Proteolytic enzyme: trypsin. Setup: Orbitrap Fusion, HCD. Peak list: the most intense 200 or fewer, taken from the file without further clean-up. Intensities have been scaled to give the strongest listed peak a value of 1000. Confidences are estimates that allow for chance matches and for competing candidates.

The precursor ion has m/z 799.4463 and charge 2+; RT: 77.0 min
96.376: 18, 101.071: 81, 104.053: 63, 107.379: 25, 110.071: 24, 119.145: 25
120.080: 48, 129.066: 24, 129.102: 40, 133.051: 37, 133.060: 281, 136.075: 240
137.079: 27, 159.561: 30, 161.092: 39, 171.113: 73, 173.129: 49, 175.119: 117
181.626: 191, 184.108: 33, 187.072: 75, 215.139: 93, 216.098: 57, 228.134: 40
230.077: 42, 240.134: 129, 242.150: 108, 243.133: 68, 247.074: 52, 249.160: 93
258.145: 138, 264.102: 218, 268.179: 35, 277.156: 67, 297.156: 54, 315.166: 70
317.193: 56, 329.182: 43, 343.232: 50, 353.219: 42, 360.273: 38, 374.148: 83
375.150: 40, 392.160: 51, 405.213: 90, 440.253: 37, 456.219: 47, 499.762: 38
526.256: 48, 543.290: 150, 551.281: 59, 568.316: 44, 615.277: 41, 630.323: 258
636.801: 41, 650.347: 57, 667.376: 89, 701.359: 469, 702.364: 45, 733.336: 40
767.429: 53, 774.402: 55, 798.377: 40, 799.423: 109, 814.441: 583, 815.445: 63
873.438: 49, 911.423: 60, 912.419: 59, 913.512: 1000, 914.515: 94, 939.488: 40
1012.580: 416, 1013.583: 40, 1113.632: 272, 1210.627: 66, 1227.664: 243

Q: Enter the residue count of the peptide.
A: The peptide is 16 residues long.

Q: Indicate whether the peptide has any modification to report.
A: Modifications to report: none.

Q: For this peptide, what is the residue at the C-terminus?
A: Arginine, i.e. R.

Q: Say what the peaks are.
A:
| m/z | ion |
|---|---|
| 175.119 | y1 +R |
| 317.193 | y3 +AA |
| 543.290 | y5 +PE |
| 630.323 | y6 +S |
| 701.359 | y7 +A |
| 814.441 | y8 +I |
| 913.512 | y9 +V |
| 1012.580 | y10 +V |
| 1113.632 | y11 +T |
| 1227.664 | y12 +N |
| 171.113 | b2 +LG |
| 258.145 | b3 +S |
| 240.134 | b3-H2O |
| 353.219 | b4-H2O |
| 667.376 | b7-H2O |
| 767.429 | b8-NH3 |
| 216.098 | int NT |
| 228.134 | int LN |
| 297.156 | int SLN-H2O |
| 315.166 | int SLN |
| 329.182 | int LNT |
| 702.364 | y7 isotope |
| 815.445 | y8 isotope |
| 914.515 | y9 isotope |
| 1013.583 | y10 isotope |

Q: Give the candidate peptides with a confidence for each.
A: LGSLNTVVIASPEAAR (confident)